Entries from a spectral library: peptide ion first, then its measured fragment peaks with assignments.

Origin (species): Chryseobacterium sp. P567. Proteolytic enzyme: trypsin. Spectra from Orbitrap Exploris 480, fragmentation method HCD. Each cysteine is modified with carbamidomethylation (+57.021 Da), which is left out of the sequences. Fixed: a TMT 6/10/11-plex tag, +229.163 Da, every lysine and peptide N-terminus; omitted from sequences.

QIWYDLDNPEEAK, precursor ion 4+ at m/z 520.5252
110.071	5	?
120.081	18	?
132.081	4	?
136.076	76	imm Y
155.082	4	?
159.092	100	imm W
170.060	3	?
173.150	3	?
175.119	5	?
187.087	22	?
199.108	10	internal-PE-CO
201.123	25	internal-DL-CO
202.078	43	?
212.103	4	internal-NP
222.162	4	?
227.103	19	internal-PE
229.118	19	internal-DL
230.077	6	internal-DN
230.170	26	cleaved tag
233.092	4	?
251.103	4	internal-YD-CO
279.097	15	internal-YD
315.202	15	?
329.200	12	?
330.233	10	a1
343.161	4	internal-LDN
344.145	9	internal-DLD
356.145	6	internal-PEE
358.229	73	b1
376.276	63	y1
392.725	9	y5-H2O²⁺
401.729	13	y5²⁺
402.225	7	?
443.318	14	a2
447.313	60	y2
458.189	3	internal-DLDN
464.779	7	?
471.313	99	b2
504.334	4	?
507.209	5	internal-YDLD
528.336	5	?
539.339	4	?
540.338	7	?
558.345	11	y3-H2O
576.355	73	y3
600.353	7	?
613.403	3	?
621.251	3	?
629.395	7	a3
657.391	48	b3
677.363	3	?
687.387	10	y4-H2O
691.397	4	?
699.423	5	?
705.398	16	y4
766.429	5	?
784.442	4	y5-H2O
802.450	27	y5
812.510	3	?
815.406	4	?
820.455	10	b4
916.491	3	y6
935.481	26	b5
1163.592	9	b7
Assignment confidence: secure, 99%

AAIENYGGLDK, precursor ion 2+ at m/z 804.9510
173.149	7	?
188.160	6	?
202.078	54	?
229.167	6	?
230.170	100	cleaved tag
273.212	10	a1
301.207	23	b1
317.202	6	?
344.249	7	a2
345.196	13	?
359.212	9	?
372.244	27	b2
376.275	69	y1
430.284	7	?
433.296	9	?
445.260	7	?
447.312	6	?
457.333	6	a3
458.281	15	?
485.327	15	b3
490.318	10	?
491.301	8	y2
529.318	10	?
535.347	9	?
545.276	8	?
546.381	6	?
603.402	6	?
608.322	6	?
614.371	15	b4
660.423	7	?
671.392	6	?
674.441	11	?
692.343	9	?
695.356	7	?
718.429	17	y5
728.415	13	b5
758.423	6	?
786.419	10	?
795.953	11	precursor-H2O²⁺
796.444	26	precursor-NH3²⁺
808.441	7	?
823.484	10	?
881.495	9	y6
891.479	10	b6
936.495	10	?
939.535	6	?
995.536	12	y7
1002.612	6	?
1005.519	6	b8
1007.532	10	?
1050.524	6	?
1124.573	14	y8
1152.642	7	?
1233.630	16	b10
1237.654	6	y9
1308.697	10	y10
1379.742	9	?
1380.766	8	?
1434.760	8	?
1436.753	7	?
1450.777	9	?
1451.783	33	?
1452.789	42	?
1454.786	37	?
Assignment confidence: secure, 99%

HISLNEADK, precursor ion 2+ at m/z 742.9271
110.071	3	imm H
111.728	3	?
124.293	2	?
147.526	2	?
155.126	2	?
156.123	2	?
157.133	3	?
159.133	2	?
173.149	8	?
175.156	7	?
176.159	8	?
186.153	3	?
188.159	6	?
202.077	10	?
223.155	2	?
229.167	2	?
230.170	100	cleaved tag
248.180	2	?
313.244	2	?
330.270	2	?
339.234	22	a1
367.229	80	b1
375.272	2	?
376.275	69	y1
452.318	9	a2
480.313	44	b2
491.303	14	y2
549.335	3	b3-H2O
562.339	21	y3
567.344	19	b3
628.345	2	?
652.432	5	a4
662.418	5	b4-H2O
664.361	2	?
673.370	3	y4-H2O
680.429	11	b4
691.381	11	y4
733.921	10	precursor-H2O²⁺
766.477	2	a5
788.395	4	y5-NH3
794.470	11	b5
805.423	23	y5
848.413	2	?
880.418	2	?
895.519	3	a6
918.507	16	y6
923.513	16	b6
987.525	3	y7-H2O
988.516	3	y7-NH3
994.549	7	b7
1005.539	59	y7
1100.603	2	y8-H2O
1101.587	2	y8-NH3
1109.577	32	b8
1118.623	42	y8
1127.585	8	?
1128.602	3	?
1255.681	18	?
1309.701	5	?
1310.698	7	?
1312.708	6	?
1326.718	16	?
1327.719	37	?
1329.728	29	?
Assignment confidence: secure, 99%

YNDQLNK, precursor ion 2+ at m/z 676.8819
110.071	8	?
136.076	4	imm Y
155.126	4	?
157.133	4	?
173.150	6	?
175.119	7	?
175.156	4	?
176.160	5	?
188.160	4	?
202.078	61	?
230.170	100	cleaved tag
248.181	5	?
285.108	7	?
317.202	7	?
365.239	6	a1
376.276	36	y1
393.234	11	b1
416.148	4	?
473.256	4	?
473.328	17	?
490.318	17	y2
507.277	8	b2
518.345	4	?
576.264	9	?
603.405	9	y3
622.304	45	b3
643.896	4	?
644.904	9	?
646.376	3	?
649.319	12	?
654.371	4	?
667.878	7	precursor-H2O²⁺
667.944	4	?
668.369	25	precursor-NH3²⁺
713.446	4	y4-H2O
714.436	6	y4-NH3
731.461	24	y4
750.360	12	b4
846.489	6	y5
851.554	5	?
863.448	11	b5
866.434	4	?
878.552	6	?
879.557	12	?
888.607	4	?
960.533	19	y6
977.486	8	b6
978.478	7	?
994.603	4	?
995.492	6	?
1122.708	6	?
1123.589	11	?
1123.726	4	?
1164.848	4	?
1178.609	5	?
1180.613	4	?
1181.599	4	?
1194.609	16	?
1194.762	7	?
1195.604	31	?
1195.755	22	?
1196.626	20	?
1196.776	34	?
1198.610	18	?
Assignment confidence: secure, 99%

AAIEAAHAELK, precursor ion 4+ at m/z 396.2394
110.071	100	imm H
120.080	10	?
136.076	20	?
157.125	5	?
175.119	8	?
181.108	6	internal-AH-CO
202.078	76	?
209.103	16	internal-AH
230.170	58	cleaved tag
248.181	11	?
257.171	17	?
273.213	7	a1
280.140	13	internal-AAH
282.157	6	?
301.207	32	b1
313.244	4	?
322.729	4	?
344.249	18	a2
358.229	8	?
363.177	7	?
371.220	11	?
372.215	4	?
372.245	90	b2
376.276	77	y1
381.227	10	?
386.260	6	?
391.172	7	?
409.183	5	internal-EAAH
413.753	17	y5²⁺
416.270	13	?
433.297	10	?
434.260	17	?
443.281	18	?
449.272	6	y6²⁺
457.333	6	a3
462.212	4	?
478.285	5	?
480.220	4	?
484.791	6	y7²⁺
485.328	24	b3
487.306	14	?
489.269	19	?
489.360	21	y2
505.263	6	?
513.335	11	?
514.317	15	?
540.307	7	y8-H2O²⁺
544.331	5	?
549.313	6	y8²⁺
559.343	6	?
563.305	10	?
564.309	10	?
569.862	5	?
572.396	11	?
584.372	5	?
591.254	5	?
600.386	5	y3-H2O
602.354	14	?
618.403	24	y3
635.337	5	?
656.395	5	?
673.390	7	?
689.439	39	y4
692.366	7	?
Assignment confidence: secure, 99%

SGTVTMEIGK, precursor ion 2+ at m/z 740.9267
110.071	23	?
120.081	5	?
136.076	7	?
159.092	5	?
173.128	4	?
173.150	4	?
175.119	5	?
175.156	9	?
188.160	9	?
202.078	98	?
230.170	100	cleaved tag
230.185	5	?
287.191	4	?
289.207	9	a1
317.201	16	b1
374.223	8	b2
376.276	37	y1
391.683	7	?
400.277	5	?
431.246	5	?
433.297	63	y2
447.278	8	a3
475.271	32	b3
546.343	6	a4
546.386	29	y3
556.332	4	b4-H2O
574.340	29	b4
619.378	7	?
626.418	4	?
631.363	5	?
635.324	7	?
657.372	4	b5-H2O
675.390	17	b5
675.426	11	y4
703.883	5	?
704.385	13	?
708.907	7	?
709.401	26	?
718.913	23	?
720.427	4	?
725.919	7	?
731.921	28	precursor-H2O²⁺
806.453	18	y5
817.471	11	?
907.510	37	y6
935.471	49	b7
984.423	4	?
1006.588	16	y7
1048.556	26	b8
1058.542	12	?
1105.577	8	b9
1107.627	8	y8
1123.593	11	?
1164.657	11	y9
1192.552	4	?
1233.662	4	?
1251.678	19	?
1279.706	5	?
1304.704	5	?
1305.711	10	?
1306.691	5	?
1322.721	46	?
1323.719	97	?
1326.728	18	?
Assignment confidence: secure, 99%